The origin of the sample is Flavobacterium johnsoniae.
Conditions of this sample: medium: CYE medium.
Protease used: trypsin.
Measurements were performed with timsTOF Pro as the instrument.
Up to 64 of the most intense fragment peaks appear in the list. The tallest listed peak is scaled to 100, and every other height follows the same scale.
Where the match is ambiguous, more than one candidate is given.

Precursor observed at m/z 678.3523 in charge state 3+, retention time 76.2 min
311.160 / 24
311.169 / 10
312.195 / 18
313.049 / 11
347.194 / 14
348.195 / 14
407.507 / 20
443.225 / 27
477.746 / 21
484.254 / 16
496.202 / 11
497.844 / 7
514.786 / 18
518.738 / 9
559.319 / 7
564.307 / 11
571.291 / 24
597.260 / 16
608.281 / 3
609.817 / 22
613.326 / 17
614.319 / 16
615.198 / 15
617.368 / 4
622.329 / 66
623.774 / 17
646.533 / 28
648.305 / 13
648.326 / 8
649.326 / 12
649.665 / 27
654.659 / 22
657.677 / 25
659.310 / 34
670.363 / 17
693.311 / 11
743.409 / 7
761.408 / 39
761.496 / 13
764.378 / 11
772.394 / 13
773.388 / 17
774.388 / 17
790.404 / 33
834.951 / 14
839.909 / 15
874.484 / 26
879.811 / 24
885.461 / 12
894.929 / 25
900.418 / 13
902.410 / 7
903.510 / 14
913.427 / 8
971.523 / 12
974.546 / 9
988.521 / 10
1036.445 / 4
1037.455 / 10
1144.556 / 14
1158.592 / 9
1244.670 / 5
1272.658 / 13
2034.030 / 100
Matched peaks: 347.194 -> y3, 648.326 -> y6, 761.408 -> y7, 874.484 -> y8, 622.329 -> y12^2, 443.225 -> b4, 790.404 -> b7, 988.521 -> b9, 1272.658 -> b12, 971.523 -> y9-NH3, 613.326 -> y12-H2O^2, 670.363 -> y13-NH3^2, 743.409 -> y14-H2O^2, 659.310 -> b6-H2O, 772.394 -> b7-H2O, 773.388 -> b7-NH3, 1244.670 -> a12, 312.195 -> int(LPT), 348.195 -> int(LSF)
ID: SNQLSFLPTGNIITEAEAK
Assignment confidence: very likely, 90%
Modified residues: none | Formula: C89H145N23O31 | Calculated monoisotopic mass: 2032.0477 Da | Precursor error: -6.2 ppm | Bond coverage: 7 of 18 | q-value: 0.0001 | From protein: Outer membrane receptor proteins, mostly Fe transport (SAMN05444388_113112, A0A1M5UEQ7) | Location: 350-368 | Order not fixed by the main ion series: S1-L4, S5-L7, P8-T9, G10-N11, T14-A16, E17-K19